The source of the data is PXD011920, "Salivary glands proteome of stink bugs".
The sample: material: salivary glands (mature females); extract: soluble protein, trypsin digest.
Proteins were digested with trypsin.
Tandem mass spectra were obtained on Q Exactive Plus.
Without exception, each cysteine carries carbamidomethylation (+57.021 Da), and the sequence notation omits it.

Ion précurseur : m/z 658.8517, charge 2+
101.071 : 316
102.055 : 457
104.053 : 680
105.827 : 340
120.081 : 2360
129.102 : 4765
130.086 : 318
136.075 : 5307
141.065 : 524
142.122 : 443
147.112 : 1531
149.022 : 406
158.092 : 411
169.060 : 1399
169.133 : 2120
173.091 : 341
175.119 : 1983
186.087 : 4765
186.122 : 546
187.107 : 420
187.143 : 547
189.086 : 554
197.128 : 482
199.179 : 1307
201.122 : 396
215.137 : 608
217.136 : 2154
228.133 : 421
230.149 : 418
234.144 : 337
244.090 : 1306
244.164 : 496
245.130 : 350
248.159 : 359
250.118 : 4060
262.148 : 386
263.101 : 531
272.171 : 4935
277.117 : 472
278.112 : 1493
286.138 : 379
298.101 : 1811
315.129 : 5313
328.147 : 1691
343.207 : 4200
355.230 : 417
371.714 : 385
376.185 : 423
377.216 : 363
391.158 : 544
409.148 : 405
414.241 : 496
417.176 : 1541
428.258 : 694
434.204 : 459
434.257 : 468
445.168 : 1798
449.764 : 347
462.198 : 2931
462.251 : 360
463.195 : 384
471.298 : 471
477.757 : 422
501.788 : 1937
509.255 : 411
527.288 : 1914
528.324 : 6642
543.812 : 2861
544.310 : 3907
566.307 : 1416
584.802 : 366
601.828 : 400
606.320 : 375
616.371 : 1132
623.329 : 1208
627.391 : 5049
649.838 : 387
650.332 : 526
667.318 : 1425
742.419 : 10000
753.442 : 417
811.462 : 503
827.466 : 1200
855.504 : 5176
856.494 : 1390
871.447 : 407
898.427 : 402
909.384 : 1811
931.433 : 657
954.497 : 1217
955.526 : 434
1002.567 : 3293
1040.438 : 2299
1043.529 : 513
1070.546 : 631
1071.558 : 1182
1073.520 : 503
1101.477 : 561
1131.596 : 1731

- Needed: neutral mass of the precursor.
  M = (m/z − 1.00728) × 2 = 1315.689 Da.

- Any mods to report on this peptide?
  Modifications to report: none.

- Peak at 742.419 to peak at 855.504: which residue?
  Observed 113.085, residue mass 113.084, matched to leucine or isoleucine (L/I).

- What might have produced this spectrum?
  ANEFIDVGKPAR (confidence 99%)

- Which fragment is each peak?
  102.055 immonium E; 120.081 immonium F; 158.092 a2; 169.060 b2-NH3; 175.119 y1; 186.087 b2; 186.122 internal GK; 244.090 internal NE; 277.117 internal EF; 298.101 b3-NH3; 315.129 b3; 343.207 y3; 371.714 y7++; 376.185 internal FID; 391.158 internal NEF; 428.258 y8++; 434.204 a4; 445.168 b4-NH3; 462.198 b4; 471.298 y4; 501.788 y9++; 528.324 y5; 566.307 y10++; 623.329 y11++; 627.391 y6; 649.838 precursor-H2O++; 650.332 precursor-NH3++; 742.419 y7; 855.504 y8; 1002.567 y9; 1071.558 b10; 1131.596 y10

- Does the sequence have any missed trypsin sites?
  There are none.

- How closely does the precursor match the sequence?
  Since the calculated m/z is 658.8515, the error works out to +0.3 ppm.